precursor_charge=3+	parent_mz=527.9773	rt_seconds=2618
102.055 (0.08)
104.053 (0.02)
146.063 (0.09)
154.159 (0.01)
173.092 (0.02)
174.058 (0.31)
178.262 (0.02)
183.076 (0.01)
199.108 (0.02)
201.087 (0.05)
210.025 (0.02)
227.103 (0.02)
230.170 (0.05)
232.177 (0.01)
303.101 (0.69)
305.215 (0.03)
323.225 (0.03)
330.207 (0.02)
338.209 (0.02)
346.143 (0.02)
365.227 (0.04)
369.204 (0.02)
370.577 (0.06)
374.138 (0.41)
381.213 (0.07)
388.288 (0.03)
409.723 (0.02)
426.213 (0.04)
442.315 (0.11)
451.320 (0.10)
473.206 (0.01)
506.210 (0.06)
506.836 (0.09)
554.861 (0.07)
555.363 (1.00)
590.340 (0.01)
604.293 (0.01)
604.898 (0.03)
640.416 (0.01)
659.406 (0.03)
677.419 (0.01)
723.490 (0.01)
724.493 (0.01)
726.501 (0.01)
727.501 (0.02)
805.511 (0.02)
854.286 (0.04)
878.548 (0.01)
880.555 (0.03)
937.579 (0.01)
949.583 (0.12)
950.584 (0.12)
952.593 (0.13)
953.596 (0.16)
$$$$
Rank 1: [Acetyl]-MEAVPEK[TMTpro]K[TMTpro]
Assignment confidence: 99%
Mods: acetylation on the N-terminus, a TMTpro tag on K7 and a TMTpro tag on K8
Formula: C58[13C]14H122N12[15N]4O20S
Calculated mass: 1580.9093 Da
Error: +0.5 ppm
Cleavages seen: 7 of 7
Neutral mass: 1580.910 Da
Order not shown by the fragments: none
Annotated peaks: 102.055 (immonium E) | 104.053 (immonium M) | 146.063 (a1) | 173.092 (internal EA-CO) | 174.058 (b1) | 183.076 (internal EA-H2O) | 199.108 (internal PE-CO) | 201.087 (internal EA) | 227.103 (internal PE) | 303.101 (b2) | 305.215 (cleaved tag) | 346.143 (a3) | 374.138 (b3) | 442.315 (y2²⁺) | 451.320 (y1) | 473.206 (b4) | 506.836 (y3²⁺) | 555.363 (y4²⁺) | 604.898 (y5²⁺) | 640.416 (y6²⁺) | 659.406 (internal PEK[TMTpro])

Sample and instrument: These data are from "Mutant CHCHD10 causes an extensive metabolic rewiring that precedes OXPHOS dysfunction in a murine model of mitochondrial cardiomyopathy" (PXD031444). The sample analysed here came from Mus musculus. Experimental condition: material: heart. The proteins were cleaved with trypsin. The measurements used Orbitrap Fusion Lumos as the mass spectrometer and HCD for fragmentation.